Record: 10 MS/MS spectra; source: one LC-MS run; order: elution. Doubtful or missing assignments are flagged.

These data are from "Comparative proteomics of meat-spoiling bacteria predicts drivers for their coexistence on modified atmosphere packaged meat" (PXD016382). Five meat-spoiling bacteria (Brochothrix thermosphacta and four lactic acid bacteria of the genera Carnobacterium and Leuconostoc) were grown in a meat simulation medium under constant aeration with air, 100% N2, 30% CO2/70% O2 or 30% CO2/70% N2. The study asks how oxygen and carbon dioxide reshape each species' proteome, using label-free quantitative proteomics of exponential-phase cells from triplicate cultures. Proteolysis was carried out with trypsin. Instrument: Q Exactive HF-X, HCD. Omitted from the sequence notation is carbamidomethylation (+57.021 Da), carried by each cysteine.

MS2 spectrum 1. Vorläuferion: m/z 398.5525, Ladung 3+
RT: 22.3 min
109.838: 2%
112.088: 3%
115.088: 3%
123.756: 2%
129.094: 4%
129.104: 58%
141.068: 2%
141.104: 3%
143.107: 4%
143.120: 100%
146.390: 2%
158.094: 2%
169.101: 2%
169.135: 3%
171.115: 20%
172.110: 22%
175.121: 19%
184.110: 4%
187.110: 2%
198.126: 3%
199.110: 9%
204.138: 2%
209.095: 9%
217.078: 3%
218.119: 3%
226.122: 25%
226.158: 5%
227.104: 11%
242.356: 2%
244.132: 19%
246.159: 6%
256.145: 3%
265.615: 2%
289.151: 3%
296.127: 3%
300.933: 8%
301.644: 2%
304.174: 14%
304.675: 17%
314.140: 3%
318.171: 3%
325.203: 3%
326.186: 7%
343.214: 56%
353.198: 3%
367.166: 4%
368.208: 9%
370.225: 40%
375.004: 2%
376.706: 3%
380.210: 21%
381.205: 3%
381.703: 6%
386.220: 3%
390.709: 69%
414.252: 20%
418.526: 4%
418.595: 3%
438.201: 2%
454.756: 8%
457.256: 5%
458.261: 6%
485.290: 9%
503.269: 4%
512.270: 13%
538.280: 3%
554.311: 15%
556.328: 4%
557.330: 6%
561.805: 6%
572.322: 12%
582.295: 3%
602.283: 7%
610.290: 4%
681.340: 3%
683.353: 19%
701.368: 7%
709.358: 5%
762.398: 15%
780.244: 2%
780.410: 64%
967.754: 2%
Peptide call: unidentified

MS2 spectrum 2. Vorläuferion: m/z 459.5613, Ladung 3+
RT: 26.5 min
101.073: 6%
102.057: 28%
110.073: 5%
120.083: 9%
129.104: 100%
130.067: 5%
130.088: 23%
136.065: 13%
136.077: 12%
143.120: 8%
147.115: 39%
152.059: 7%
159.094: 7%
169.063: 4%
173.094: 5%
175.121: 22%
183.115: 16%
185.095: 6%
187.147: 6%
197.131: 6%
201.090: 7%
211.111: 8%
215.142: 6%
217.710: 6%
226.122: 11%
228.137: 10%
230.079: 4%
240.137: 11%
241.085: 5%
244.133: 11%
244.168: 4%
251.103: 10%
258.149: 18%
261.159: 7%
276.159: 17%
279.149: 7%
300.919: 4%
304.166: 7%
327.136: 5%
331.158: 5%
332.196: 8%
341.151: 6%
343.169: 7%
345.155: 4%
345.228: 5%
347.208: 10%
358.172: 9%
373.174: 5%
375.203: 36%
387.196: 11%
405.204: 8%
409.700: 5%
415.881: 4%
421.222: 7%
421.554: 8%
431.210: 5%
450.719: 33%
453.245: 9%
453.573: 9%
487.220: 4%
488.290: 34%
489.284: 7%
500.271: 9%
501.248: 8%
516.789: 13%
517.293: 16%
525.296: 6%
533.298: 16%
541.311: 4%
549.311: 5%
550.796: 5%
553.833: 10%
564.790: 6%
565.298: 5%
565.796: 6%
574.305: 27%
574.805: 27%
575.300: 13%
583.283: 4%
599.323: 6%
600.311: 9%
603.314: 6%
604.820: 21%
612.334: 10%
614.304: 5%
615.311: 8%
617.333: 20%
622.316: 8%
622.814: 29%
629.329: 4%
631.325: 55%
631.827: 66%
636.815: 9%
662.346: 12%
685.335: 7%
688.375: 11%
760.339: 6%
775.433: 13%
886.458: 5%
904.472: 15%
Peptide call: (carb)-MKQEEAELAER - less likely, 35%
Interpreted peaks: y1 +R = 175.121 | y2 +E = 304.166 | y3 +A = 375.203 | y4 +L = 488.290 | y5 +E = 617.333 | y6 +A = 688.375 | b3 +(carb)-MKQ = 431.210 | b5 2+ +EE = 345.155 | b6 +A = 760.339 | y5-H2O = 599.323 | y5-NH3 = 600.311 | immonium Q = 101.073 | immonium E = 102.057

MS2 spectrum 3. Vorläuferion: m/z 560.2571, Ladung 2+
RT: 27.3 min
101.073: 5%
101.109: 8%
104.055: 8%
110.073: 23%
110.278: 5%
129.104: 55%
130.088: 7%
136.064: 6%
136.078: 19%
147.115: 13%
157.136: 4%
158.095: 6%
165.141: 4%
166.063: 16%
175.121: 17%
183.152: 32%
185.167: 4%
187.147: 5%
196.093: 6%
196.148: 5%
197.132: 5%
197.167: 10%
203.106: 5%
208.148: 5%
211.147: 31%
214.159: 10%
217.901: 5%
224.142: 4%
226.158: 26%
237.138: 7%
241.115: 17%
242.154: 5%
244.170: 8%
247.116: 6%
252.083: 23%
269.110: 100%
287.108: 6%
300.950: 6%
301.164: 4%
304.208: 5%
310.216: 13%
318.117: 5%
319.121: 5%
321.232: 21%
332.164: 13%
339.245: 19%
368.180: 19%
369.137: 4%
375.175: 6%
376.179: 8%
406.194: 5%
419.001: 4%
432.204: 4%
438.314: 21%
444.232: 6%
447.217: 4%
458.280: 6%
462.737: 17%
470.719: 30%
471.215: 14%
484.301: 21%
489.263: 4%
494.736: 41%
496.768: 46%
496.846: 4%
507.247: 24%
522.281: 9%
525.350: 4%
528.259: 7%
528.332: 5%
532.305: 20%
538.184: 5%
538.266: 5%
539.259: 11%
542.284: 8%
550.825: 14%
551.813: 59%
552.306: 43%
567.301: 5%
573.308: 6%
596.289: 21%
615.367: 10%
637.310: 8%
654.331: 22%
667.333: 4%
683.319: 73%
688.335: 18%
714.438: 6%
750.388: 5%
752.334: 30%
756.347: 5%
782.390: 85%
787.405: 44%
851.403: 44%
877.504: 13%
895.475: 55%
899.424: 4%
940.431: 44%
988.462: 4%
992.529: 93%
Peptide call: MHVDDVM(ox)TR - almost certain, 98%
Calculated mass: 1118.4849 Da
Interpreted peaks: y1 +R = 175.121 | y4 +VM(ox)T = 522.281 | y5 +D = 637.310 | y6 +D = 752.334 | y7 +V = 851.403 | y8 +H = 988.462 | y8 2+ = 494.736 | b2 +MH = 269.110 | b3 +V = 368.180 | y1-NH3 = 158.095 | y4-CH4SO = 458.280 | y5-CH4SO = 573.308 | y6-CH4SO = 688.335 | y7-CH4SO = 787.405 | y8-CH4SO 2+ = 462.737 | a2 = 241.115 | p-CH4SO 2+ = 528.259 | immonium M = 104.055 | immonium H = 110.073

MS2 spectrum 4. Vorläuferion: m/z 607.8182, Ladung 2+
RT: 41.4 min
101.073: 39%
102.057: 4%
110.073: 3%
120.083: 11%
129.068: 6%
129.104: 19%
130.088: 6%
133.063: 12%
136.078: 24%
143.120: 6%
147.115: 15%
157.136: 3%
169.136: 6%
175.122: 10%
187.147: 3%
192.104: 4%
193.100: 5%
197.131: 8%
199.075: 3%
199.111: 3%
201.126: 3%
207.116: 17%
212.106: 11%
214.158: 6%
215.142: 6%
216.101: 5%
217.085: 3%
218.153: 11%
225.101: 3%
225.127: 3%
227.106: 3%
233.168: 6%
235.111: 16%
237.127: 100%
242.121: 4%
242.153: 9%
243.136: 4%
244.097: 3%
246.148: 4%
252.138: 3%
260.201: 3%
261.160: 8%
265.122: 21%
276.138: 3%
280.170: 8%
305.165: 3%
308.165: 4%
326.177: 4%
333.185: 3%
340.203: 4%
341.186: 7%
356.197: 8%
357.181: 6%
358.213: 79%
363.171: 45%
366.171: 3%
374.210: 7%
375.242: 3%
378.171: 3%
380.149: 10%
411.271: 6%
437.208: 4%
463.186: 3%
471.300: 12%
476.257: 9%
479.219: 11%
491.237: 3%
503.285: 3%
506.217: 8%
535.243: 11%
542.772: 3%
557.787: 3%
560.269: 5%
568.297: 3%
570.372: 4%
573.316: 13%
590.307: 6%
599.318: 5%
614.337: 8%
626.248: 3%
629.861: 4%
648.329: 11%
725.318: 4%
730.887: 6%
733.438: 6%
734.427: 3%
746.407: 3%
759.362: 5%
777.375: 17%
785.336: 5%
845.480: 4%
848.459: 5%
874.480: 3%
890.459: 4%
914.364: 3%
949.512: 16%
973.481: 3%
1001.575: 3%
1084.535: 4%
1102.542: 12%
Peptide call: TYTDYVIPNK picked at isotope +1 - almost certain, 99%
Calculated mass: 1212.6027 Da
Interpreted peaks: y1 +K = 147.115 | y2 +N = 261.160 | y3 +P = 358.213 | y4 +I = 471.300 | y5 +V = 570.372 | y6 +Y = 733.438 | y7 +D = 848.459 | y8 +T = 949.512 | b2 +TY = 265.122 | b3 +T = 366.171 | y1-H2O = 129.104 | y1-NH3 = 130.088 | y3-H2O = 340.203 | y3-NH3 = 341.186 | b4-H2O = 463.186 | b5-H2O = 626.248 | b6-H2O = 725.318 | a2 = 237.127 | int DYV = 378.171 | int YTD = 380.149 | int TDYV = 479.219 | immonium Y = 136.078

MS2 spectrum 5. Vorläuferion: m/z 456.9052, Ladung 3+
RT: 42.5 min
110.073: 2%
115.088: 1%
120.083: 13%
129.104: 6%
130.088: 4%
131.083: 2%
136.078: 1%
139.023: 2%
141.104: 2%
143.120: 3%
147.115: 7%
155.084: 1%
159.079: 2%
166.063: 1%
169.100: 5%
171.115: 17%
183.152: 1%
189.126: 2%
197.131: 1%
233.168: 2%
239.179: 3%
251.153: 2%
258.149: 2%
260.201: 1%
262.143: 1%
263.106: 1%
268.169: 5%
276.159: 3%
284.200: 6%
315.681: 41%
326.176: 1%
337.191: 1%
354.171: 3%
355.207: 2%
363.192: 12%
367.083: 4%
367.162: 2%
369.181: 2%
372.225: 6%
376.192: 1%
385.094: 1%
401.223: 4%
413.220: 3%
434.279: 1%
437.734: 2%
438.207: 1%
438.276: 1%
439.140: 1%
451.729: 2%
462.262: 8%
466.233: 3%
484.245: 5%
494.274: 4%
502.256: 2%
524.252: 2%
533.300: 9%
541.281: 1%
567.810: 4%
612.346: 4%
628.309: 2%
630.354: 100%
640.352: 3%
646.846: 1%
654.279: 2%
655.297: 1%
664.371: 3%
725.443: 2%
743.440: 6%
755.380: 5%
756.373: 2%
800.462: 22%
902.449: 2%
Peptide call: LQ(-nh3)ELFDVQHEK - more likely than not, 70%
Interpreted peaks: y1 +K = 147.115 | y2 +E = 276.159 | y3 +H = 413.220 | y4 +Q = 541.281 | y5 +V = 640.352 | y6 +D = 755.380 | y7 +F = 902.449 | y7 2+ = 451.729 | y10 2+ +Q(-nh3)EL = 628.309 | b3 +LQ(-nh3)E = 354.171 | y1-H2O = 129.104 | y1-NH3 = 130.088 | y2-H2O = 258.149 | y4-NH3 = 524.252 | a2 = 197.131 | a3 = 326.176 | immonium H = 110.073 | immonium F = 120.083

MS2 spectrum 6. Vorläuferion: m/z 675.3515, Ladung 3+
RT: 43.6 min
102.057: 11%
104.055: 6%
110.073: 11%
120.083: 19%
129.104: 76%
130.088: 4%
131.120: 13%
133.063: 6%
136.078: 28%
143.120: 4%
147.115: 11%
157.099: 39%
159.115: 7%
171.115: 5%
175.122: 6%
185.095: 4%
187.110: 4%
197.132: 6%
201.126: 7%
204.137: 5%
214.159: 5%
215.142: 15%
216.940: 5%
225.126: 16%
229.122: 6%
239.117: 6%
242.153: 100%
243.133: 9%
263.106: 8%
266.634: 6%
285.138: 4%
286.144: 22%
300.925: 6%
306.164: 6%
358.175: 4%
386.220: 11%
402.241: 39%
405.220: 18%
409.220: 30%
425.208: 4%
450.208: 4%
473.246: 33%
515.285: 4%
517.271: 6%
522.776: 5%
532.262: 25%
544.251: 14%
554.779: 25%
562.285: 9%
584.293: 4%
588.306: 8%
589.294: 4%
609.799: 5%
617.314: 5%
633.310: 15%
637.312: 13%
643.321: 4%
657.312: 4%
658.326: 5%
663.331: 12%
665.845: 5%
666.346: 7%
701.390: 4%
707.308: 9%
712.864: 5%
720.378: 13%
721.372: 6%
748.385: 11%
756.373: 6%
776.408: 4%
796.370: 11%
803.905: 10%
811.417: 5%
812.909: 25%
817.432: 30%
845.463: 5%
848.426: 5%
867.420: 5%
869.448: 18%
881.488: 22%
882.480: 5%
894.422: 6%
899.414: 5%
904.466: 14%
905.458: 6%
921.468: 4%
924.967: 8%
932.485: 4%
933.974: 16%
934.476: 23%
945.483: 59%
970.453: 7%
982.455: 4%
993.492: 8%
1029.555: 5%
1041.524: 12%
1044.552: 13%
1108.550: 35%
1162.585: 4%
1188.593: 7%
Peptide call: GVEIEAVHFHSPPYTSPR picked at isotope +1 - almost certain, 99%
Calculated mass: 2021.9959 Da
Source protein: Probable tRNA sulfurtransferase (thiI, A0AAW8R8J1)
Interpreted peaks: y1 +R = 175.122 | y6 = 720.378 | y7 +P = 817.432 | y7 2+ = 409.220 | y8 +S = 904.466 | y9 +H = 1041.524 | y10 +F = 1188.593 | y11 2+ +H = 663.331 | y12 2+ +V = 712.864 | y13 2+ +A = 748.385 | y14 2+ +E = 812.909 | y15 2+ +I = 869.448 | y16 2+ +E = 933.974 | b2 +GV = 157.099 | b3 +E = 286.144 | b17 2+ = 924.967 | y14-H2O 2+ = 803.905 | a2 = 129.104 | int PPYTSP = 643.321 | immonium E = 102.057 | immonium H = 110.073 | immonium F = 120.083 | immonium Y = 136.078 | y16 2+ 13C = 934.476

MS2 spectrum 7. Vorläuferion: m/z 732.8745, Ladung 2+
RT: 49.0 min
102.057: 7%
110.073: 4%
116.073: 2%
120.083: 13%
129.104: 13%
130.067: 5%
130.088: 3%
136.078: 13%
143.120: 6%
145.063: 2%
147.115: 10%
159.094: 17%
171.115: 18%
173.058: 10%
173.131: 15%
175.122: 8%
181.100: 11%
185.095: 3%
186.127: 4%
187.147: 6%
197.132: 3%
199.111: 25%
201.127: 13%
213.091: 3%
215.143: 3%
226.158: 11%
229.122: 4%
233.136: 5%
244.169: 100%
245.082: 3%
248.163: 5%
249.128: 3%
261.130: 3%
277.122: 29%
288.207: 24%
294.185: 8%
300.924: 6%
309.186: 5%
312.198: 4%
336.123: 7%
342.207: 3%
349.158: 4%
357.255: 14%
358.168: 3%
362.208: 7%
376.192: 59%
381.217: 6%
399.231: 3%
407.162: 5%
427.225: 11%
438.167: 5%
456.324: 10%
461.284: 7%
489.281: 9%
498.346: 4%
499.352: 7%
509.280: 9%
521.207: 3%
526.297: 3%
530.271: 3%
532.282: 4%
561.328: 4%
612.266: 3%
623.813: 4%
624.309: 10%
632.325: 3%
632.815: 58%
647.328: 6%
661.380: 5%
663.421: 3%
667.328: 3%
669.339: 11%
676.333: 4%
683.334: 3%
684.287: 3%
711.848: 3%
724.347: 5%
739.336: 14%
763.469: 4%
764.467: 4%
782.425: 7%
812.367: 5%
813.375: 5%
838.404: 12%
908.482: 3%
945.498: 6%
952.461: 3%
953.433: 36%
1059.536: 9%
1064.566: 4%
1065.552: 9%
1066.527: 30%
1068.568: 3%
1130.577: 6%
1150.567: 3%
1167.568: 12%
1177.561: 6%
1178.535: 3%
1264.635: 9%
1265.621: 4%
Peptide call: LSPTIDVN(deam)DFNTK - almost certain, 99%
Calculated mass: 1463.7144 Da
Interpreted peaks: y1 +K = 147.115 | y2 +T = 248.163 | y3 +N = 362.208 | y4 +F = 509.280 | y5 +D = 624.309 | y6 +N(deam) = 739.336 | y7 +V = 838.404 | y8 +D = 953.433 | y9 +I = 1066.527 | y10 +T = 1167.568 | y11 +P = 1264.635 | y11 2+ = 632.815 | y12 2+ +S = 676.333 | b2 +LS = 201.127 | b4 +PT = 399.231 | y1-H2O = 129.104 | y1-NH3 = 130.088 | y11-H2O 2+ = 623.813 | y12-H2O 2+ = 667.328 | b4-H2O = 381.217 | a2 = 173.131 | int PTI-H2O = 294.185 | int PTI = 312.198 | int PTID = 427.225 | int PTIDV = 526.297 | immonium F = 120.083

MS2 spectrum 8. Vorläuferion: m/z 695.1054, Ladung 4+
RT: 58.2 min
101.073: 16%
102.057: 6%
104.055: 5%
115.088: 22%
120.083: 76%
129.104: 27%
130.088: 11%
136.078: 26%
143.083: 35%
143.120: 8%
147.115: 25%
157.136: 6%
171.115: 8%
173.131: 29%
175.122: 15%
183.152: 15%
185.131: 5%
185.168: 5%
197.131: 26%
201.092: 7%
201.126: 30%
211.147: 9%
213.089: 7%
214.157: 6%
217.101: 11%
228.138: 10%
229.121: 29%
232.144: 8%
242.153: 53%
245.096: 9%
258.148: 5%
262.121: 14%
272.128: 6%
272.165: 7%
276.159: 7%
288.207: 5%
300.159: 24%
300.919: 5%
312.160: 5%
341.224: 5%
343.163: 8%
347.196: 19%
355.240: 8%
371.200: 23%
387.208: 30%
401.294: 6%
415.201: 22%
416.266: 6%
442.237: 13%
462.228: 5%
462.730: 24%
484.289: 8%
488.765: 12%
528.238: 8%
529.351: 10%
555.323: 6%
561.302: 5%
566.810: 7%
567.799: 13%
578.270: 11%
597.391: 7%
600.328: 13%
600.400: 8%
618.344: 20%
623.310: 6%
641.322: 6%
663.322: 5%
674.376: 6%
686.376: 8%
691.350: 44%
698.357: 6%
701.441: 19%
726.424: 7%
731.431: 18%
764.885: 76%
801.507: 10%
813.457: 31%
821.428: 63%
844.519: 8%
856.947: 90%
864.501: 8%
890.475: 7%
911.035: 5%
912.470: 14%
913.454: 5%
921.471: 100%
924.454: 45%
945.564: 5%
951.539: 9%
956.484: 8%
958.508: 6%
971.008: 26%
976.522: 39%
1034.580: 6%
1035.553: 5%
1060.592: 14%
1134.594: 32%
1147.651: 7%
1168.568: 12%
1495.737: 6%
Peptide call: FNQDDDFHGILVQLPLPEHIDADK picked at isotope +1 - about even, 60%
Interpreted peaks: y1 +K = 147.115 | y6 = 698.357 | y8 +PE = 924.454 | y8 2+ = 462.730 | y10 +PL = 1134.594 | y10 2+ = 567.799 | b2 +FN = 262.121 | y1-H2O = 129.104 | y1-NH3 = 130.088 | b2-NH3 = 245.096 | immonium Q = 101.073 | immonium E = 102.057 | immonium F = 120.083

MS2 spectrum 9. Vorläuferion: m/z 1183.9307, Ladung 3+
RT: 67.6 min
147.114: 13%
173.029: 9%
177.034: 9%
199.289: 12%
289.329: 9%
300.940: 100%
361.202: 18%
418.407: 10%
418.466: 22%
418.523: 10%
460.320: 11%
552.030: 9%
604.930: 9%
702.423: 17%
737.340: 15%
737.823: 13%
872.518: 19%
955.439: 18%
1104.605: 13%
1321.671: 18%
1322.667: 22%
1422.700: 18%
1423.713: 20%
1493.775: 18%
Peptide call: QSPDPEMGIGFENALIQNIATGCTMGINQSLLK picked at isotope +2 - more likely than not, 70% / QSPDPEMGIGFEN(deam)ALIQNIATGCTMGINQSLLK picked at isotope +1 - less likely, 10%
The extra dalton could be deamidation or an isotope peak.
Interpreted peaks (top candidate): y1 +K = 147.114 | y4 +SLL = 460.320 | y6 +NQ = 702.423 | y8 +GI = 872.518 | y10 +TM = 1104.605 | y12 +GC = 1321.671 | y13 +T = 1422.700 | y14 +A = 1493.775 | b9 = 955.439 | y12 13C = 1322.667 | y13 13C = 1423.713

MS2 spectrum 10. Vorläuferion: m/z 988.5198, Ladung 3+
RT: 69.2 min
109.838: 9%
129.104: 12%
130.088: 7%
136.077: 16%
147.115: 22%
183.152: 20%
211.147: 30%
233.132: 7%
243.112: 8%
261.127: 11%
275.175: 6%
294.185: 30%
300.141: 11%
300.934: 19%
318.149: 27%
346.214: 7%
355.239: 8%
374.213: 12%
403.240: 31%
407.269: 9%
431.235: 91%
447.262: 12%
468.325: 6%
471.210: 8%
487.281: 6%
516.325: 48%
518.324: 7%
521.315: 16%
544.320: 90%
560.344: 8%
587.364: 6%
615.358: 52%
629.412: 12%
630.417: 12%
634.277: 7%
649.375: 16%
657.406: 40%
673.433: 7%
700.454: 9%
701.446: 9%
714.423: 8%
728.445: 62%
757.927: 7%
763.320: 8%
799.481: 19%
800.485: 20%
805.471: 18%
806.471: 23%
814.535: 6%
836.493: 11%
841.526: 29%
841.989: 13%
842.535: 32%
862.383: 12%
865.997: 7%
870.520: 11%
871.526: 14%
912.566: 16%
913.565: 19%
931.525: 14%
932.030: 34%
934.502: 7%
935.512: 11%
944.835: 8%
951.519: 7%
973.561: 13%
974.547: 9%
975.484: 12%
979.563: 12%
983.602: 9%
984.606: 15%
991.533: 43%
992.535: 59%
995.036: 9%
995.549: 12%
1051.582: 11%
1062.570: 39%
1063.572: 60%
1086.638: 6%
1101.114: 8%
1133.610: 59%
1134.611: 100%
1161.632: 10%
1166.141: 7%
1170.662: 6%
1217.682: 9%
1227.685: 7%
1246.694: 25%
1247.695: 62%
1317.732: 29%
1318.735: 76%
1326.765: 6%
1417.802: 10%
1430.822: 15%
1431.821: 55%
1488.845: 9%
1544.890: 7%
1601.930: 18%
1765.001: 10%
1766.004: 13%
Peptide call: MPAGNYEVLSGN(deam)QIASLMLHYLLTAQK - more likely than not, 75% / MPAGNYEVLSGNQ(deam)IASLMLHYLLTAQK - less likely, 15%
The fragments leave the site open.
Source protein: Phosphoglucomutase (CKN69_00480, A0A7Z8D3Z5)
Interpreted peaks (top candidate): y1 +K = 147.115 | y2 +Q = 275.175 | y3 +A = 346.214 | y4 +T = 447.262 | y5 +L = 560.344 | y6 +L = 673.433 | y7 +Y = 836.493 | y8 +H = 973.561 | y8 2+ = 487.281 | y9 +L = 1086.638 | y10 +M = 1217.682 | y12 +SL = 1417.802 | y13 +A = 1488.845 | y14 +I = 1601.930 | y17 2+ +GN(deam)Q = 951.519 | y18 2+ +S = 995.036 | y19 2+ +L = 1051.582 | y20 2+ +V = 1101.114 | y26 3+ = 944.835 | b3 +MPA = 300.141 | b5 +GN = 471.210 | b6 +Y = 634.277 | b7 +E = 763.320 | b8 +V = 862.383 | b9 +L = 975.484 | y1-H2O = 129.104 | y1-NH3 = 130.088 | immonium Y = 136.077